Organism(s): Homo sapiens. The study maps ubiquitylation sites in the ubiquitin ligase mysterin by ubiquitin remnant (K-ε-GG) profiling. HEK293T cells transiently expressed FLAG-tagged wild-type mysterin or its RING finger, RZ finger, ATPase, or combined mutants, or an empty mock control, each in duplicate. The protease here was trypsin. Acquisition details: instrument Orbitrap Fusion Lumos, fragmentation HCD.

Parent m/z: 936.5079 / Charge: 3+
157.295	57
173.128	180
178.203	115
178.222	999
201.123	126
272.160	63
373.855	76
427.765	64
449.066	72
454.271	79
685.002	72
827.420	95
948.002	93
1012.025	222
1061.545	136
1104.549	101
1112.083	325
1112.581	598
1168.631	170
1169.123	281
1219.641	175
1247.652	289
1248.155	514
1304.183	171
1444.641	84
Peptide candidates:
#1 SILGTLTVEQIYQDRDQFAK(gg)LVR - fairly confident
Mods: a diglycine remnant of ubiquitin on K20
Molecular formula: C124H203N35O39
Calculated mass: 2806.4977 Da
Precursor error: +1.5 ppm
Matched intensity: 61%
Protein match: Flotillin-2 (FLOT2, Q14254)
Residues: 113-135
Measured neutral mass: 2806.502 Da
Residues whose order the peaks leave open: S1-I2, G4-T5, E9-R23
Fragment matches: 173.128 is a2; 201.123 is b2; 272.160 is int LGT; 454.271 is b5-H2O; 1012.025 is y15 2+; 1061.545 is y16 2+; 1112.083 is y17 2+; 1112.581 is y17 2+ 13C; 1168.631 is y18 2+; 1169.123 is y18 2+ 13C; 1247.652 is y20 2+; 1248.155 is y20 2+ 13C; 1304.183 is y21 2+